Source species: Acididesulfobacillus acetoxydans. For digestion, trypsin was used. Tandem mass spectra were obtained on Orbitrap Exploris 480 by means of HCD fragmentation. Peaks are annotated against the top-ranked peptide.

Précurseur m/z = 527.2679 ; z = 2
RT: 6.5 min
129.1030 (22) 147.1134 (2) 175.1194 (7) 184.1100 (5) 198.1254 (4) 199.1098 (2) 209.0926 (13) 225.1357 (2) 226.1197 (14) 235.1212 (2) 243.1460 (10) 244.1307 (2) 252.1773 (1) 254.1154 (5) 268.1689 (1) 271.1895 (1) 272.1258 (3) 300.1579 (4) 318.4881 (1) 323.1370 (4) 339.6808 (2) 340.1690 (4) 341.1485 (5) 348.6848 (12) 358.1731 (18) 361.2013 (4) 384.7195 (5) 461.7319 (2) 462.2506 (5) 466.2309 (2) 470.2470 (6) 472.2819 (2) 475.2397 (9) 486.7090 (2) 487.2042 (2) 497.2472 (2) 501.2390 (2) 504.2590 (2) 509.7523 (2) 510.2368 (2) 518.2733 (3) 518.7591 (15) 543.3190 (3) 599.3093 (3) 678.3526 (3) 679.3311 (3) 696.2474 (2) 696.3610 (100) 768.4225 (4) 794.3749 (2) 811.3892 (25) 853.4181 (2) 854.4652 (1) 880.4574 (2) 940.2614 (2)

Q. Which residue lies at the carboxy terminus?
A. Arginine, R.

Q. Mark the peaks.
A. 175.12 y1, 225.14 b2-18, 226.12 b2-17, 235.12 int PH, 243.15 b2, 244.13 int KD, 300.16 y4^2, 339.68 y5-18^2, 340.17 y5-17^2, 341.15 b3-17, 348.68 y5^2, 358.17 b3, 361.20 y2, 461.73 y7-17^2, 462.25 y3, 470.25 y7^2, 518.76 prec-17^2, 599.31 y4, 678.35 y5-18, 679.33 y5-17, 696.36 y5, 811.39 y6

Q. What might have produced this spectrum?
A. NKDPHTWR - confident, 99%